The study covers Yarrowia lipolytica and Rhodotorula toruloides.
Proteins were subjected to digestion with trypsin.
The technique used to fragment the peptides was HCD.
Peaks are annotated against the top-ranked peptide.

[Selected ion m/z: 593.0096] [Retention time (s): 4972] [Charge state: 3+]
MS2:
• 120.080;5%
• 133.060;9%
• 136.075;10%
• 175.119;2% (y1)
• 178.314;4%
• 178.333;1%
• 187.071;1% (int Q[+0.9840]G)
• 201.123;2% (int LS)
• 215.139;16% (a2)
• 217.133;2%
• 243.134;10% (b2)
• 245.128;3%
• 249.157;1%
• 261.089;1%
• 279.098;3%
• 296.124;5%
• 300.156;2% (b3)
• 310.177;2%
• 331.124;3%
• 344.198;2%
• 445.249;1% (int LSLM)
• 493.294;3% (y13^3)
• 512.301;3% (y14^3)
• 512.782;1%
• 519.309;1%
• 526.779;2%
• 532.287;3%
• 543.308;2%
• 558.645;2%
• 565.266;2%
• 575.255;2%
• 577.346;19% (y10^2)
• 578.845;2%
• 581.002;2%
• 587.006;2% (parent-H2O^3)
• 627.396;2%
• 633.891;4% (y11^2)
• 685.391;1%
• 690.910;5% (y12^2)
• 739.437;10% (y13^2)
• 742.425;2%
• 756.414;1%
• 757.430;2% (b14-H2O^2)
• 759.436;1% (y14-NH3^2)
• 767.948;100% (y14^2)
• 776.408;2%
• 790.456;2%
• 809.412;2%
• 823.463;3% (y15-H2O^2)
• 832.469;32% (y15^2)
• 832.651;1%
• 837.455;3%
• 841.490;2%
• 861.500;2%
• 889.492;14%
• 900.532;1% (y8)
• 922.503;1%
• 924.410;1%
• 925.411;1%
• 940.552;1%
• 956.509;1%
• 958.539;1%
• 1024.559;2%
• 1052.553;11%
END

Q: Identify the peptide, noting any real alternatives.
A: LQ[+0.9840]GPNLPRPLLSLMAR (almost certain)